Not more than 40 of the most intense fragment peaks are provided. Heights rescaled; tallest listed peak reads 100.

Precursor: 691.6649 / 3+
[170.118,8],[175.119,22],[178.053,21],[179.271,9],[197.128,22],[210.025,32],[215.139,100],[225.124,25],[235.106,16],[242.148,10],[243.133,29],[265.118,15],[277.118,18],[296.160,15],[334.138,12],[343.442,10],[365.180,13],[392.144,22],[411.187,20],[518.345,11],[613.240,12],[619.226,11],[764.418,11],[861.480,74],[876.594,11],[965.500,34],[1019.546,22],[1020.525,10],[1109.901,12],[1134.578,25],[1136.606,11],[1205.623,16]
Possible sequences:
#1 EIADFEYADGTPSSISSKR (0.90)
Theoretical neutral mass: 2071.9698 Da
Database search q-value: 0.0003
Observed mass: 2071.973 Da
Fragment matches:
| m/z | ion |
|---|---|
| 175.12 | y1 |
| 764.42 | y7 |
| 861.48 | y8 |
| 1019.55 | y10 |
| 1134.58 | y11 |
| 1205.62 | y12 |
| 243.13 | b2 |
| 225.12 | b2-18 |
| 296.16 | b3-18 |
| 411.19 | b4-18 |
| 215.14 | a2 |
| 235.11 | internal-YA |
| 277.12 | internal-FE |
| 334.14 | internal-ADF |
| 392.14 | internal-DFE |

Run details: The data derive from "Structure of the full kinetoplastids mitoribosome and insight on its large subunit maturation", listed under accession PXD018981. The study covers Leishmania tarentolae and Trypanosoma cruzi cruzi. The proteins were cleaved with trypsin. Mass spectrometer used: Q Exactive.